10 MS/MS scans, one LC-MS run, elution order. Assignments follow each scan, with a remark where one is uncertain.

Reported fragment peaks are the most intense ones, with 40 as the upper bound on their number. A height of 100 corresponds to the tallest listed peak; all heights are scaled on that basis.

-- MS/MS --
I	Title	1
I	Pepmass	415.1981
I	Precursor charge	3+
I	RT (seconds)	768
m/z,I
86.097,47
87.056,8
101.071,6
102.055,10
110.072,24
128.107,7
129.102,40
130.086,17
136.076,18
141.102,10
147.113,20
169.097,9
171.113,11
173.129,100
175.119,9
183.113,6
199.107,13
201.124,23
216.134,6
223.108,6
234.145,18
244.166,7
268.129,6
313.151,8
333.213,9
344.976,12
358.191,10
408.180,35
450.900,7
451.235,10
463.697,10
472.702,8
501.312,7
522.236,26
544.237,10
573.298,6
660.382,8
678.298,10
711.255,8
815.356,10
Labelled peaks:
y1 147.11
y2 234.15
y3 333.21
y6 678.30
y7 815.36
y7^2 408.18
y8^2 472.70
y9^2 522.24
b2 201.12
y1-H2O 129.10
y1-NH3 130.09
y2-H2O 216.13
y8-H2O^2 463.70
b2-H2O 183.11
a2 173.13
L/I immonium 86.10
E immonium 102.06
H immonium 110.07
Assignment: SIVEHDN(deam)DVSK [very likely, 95%]
Modifications: deamidation on N7; Molecular formula: C51H82N14O22; Error: -0.3 ppm; Matched intensity: 68%; Organism: Nezara viridula

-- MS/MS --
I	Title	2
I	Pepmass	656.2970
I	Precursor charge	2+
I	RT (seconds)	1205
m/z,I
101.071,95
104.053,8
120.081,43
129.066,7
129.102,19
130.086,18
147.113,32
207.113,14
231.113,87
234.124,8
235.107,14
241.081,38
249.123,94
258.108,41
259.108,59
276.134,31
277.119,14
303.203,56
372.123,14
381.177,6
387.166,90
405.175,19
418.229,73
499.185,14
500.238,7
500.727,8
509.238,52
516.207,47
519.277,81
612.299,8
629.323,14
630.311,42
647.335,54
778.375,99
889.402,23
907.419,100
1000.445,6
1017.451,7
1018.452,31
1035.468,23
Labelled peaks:
y1 147.11
y3 303.20
y4 418.23
y5 519.28
y6 647.34
y7 778.38
y8 907.42
y9 1035.47
b2 277.12
b3 405.18
y1-H2O 129.10
y1-NH3 130.09
y6-H2O 629.32
y6-NH3 630.31
y7-NH3^2 381.18
y8-H2O 889.40
y9-NH3 1018.45
y9-H2O^2 509.24
b2-H2O 259.11
b3-H2O 387.17
b4-H2O 516.21
a2 249.12
internal-QE 258.11
internal-FQ 276.13
Q immonium 101.07
M immonium 104.05
F immonium 120.08
Assignment: EFQEMQTN(deam)GVK [near certain, 99%]
Modifications: deamidation on N8; Molecular formula: C55H86N14O21S; Error: -1.4 ppm; Matched intensity: 84%; Organism: Nezara viridula

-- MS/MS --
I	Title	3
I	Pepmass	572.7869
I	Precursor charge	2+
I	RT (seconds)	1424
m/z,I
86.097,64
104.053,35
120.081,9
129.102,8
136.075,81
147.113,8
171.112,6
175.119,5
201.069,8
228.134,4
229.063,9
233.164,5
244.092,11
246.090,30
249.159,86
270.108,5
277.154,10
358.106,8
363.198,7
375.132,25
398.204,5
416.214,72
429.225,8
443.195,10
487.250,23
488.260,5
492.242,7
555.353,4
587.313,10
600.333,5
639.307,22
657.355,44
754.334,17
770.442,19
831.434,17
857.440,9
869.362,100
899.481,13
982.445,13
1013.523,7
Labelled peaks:
y1 147.11
y4 416.21
y5 487.25
y6 600.33
y7 657.36
y8 770.44
y9 899.48
y10 1013.52
b2 246.09
b3 375.13
y1-H2O 129.10
y4-H2O 398.20
b2-NH3 229.06
b3-NH3 358.11
internal-LG 171.11
internal-NE 244.09
internal-PGD 270.11
L/I immonium 86.10
M immonium 104.05
Assignment: MNELGIAPGDK [likely, 75%] or anything else [long shot, 25%]

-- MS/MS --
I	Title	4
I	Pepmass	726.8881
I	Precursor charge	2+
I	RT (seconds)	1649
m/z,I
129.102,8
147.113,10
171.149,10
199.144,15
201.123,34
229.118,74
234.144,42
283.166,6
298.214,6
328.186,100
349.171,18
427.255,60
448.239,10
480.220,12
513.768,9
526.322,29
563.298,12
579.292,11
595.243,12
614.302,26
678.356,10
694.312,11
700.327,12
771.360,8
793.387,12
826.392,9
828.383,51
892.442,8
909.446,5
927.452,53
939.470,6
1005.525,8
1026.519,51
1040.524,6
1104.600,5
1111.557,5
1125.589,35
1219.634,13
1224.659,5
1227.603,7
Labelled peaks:
y1 147.11
y2 234.14
y3 349.17
y4 448.24
y6 700.33
y7 771.36
y8 828.38
y9 927.45
y10 1026.52
y10^2 513.77
y11 1125.59
y11^2 563.30
y12 1224.66
b2 229.12
b3 328.19
b4 427.26
b5 526.32
b10 1005.53
b11 1104.60
b12 1219.63
y1-H2O 129.10
y9-H2O 909.45
a2 201.12
internal-VV-CO 171.15
internal-VV 199.14
internal-VVV 298.21
Assignment: DLVVVVGAHDVN(deam)SK [near certain, 99%]
Modifications: deamidation on N12; Molecular formula: C63H105N17O22; Error: -0.2 ppm; Matched intensity: 83%; Organism: Nezara viridula

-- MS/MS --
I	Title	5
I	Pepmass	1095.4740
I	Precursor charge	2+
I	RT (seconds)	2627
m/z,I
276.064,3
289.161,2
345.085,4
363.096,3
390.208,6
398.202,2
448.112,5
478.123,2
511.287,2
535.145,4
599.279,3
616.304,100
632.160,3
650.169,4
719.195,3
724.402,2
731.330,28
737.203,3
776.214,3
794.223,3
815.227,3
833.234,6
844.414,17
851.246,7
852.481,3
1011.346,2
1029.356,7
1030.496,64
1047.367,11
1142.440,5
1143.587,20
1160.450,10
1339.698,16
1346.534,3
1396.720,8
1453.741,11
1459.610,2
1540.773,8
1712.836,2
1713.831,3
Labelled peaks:
y2 289.16
y3 390.21
y5 616.30
y6 731.33
y7 844.41
y8 1030.50
y9 1143.59
y11 1339.70
y12 1396.72
y13 1453.74
y14 1540.77
b3 363.10
b4 478.12
b5 535.15
b6 650.17
b7 737.20
b8 794.22
b9 851.25
b11 1047.37
b12 1160.45
b13 1346.53
b14 1459.61
y5-NH3 599.28
b3-H2O 345.09
b6-H2O 632.16
b7-H2O 719.20
b8-H2O 776.21
b9-H2O 833.23
b11-H2O 1029.36
b12-H2O 1142.44
internal-C(cam)D 276.06
internal-C(cam)DGD 448.11
internal-PVIWLD 724.40
Assignment: DSC(cam)DGDSGGPVIWLDPETNR [likely, 75%] or anything else [long shot, 25%]

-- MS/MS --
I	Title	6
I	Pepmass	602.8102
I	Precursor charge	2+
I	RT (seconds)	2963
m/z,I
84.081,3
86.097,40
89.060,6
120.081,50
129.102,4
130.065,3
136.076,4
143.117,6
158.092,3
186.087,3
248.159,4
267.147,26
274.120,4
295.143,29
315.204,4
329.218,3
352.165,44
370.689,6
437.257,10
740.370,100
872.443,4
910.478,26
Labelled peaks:
y6 740.37
y6^2 370.69
y8 910.48
b2 295.14
b3 352.17
y1-NH3 158.09
a2 267.15
L/I immonium 86.10
F immonium 120.08
Y immonium 136.08
Assignment: FFGIPAYSFR [toss-up, 60%] or anything else [toss-up, 40%]

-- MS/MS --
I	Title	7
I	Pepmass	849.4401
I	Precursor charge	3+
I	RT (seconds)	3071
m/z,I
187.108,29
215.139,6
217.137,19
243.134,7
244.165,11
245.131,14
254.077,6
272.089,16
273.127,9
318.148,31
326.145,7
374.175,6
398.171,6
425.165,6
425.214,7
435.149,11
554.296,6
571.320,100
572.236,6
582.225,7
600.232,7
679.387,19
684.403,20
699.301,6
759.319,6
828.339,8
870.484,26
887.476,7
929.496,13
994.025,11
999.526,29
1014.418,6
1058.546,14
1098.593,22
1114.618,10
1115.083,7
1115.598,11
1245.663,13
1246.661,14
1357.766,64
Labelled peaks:
y2 244.17
y7 887.48
y11 1357.77
y11^2 679.39
y16^2 929.50
y17^2 994.03
y18^2 1058.55
y19^2 1115.08
b2 187.11
b3 318.15
internal-MLE 374.18
Assignment: SVMLEEGESNIPFILC(cam)NLQKPK [very likely, 90%]
Modifications: carbamidomethylation on C16; Molecular formula: C112H184N28O35S2; Error: +2.5 ppm; Matched intensity: 34%; Organism: Nezara viridula

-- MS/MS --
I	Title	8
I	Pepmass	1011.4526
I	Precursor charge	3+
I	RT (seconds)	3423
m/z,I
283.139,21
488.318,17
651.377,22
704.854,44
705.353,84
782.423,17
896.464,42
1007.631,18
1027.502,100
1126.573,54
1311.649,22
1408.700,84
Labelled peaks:
y4 488.32
y5 651.38
y6 782.42
y7 896.46
y8 1027.50
y9 1126.57
y11 1311.65
y12 1408.70
y12^2 704.85
internal-PGQ 283.14
Assignment: ALYTFN(deam)GTQC(cam)GYC(cam)SPGQVMNMYSLLR [very likely, 85%] or anything else [long shot, 15%]
Modifications: deamidation on N6, carbamidomethylation on C10 and carbamidomethylation on C13; Molecular formula: C131H198N34O41S4; Error: +0.8 ppm; Matched intensity: 81%; Organism: Nezara viridula

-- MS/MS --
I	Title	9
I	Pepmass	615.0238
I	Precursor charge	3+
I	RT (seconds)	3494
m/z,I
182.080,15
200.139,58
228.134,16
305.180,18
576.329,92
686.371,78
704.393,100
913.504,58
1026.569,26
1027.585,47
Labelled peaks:
y3 305.18
y6 576.33
y7 704.39
b2 228.13
b8 913.50
b9 1026.57
y7-H2O 686.37
y10-H2O 1027.59
a2 200.14
Assignment: NLIKESLN(deam)LIQATVGTK [toss-up, 55%] or N(deam)LIKESLNLIQATVGTK [long shot, 20%] or anything else [long shot, 25%]
Positional isomers that this scan does not fully resolve.

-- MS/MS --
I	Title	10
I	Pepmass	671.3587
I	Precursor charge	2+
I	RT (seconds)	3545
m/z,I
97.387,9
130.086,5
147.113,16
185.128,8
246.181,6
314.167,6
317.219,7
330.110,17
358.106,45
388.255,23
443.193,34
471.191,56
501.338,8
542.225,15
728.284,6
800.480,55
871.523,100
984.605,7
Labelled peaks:
y1 147.11
y2 246.18
y3 317.22
y4 388.26
y5 501.34
y8 800.48
y9 871.52
y10 984.61
b3 358.11
b4 471.19
b5 542.23
b7 728.28
y1-NH3 130.09
a3 330.11
a4 443.19
internal-IA 185.13
Assignment: C(pyrocam)DVIAEGIIAAVK [likely, 70%] or anything else [long shot, 30%]

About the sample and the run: Source species: Nezara viridula. Sample conditions: material: salivary glands; sex and stage: mature female; extract: soluble protein extract, trypsin digest. Cleaved with trypsin. Acquisition was done on Q Exactive Plus.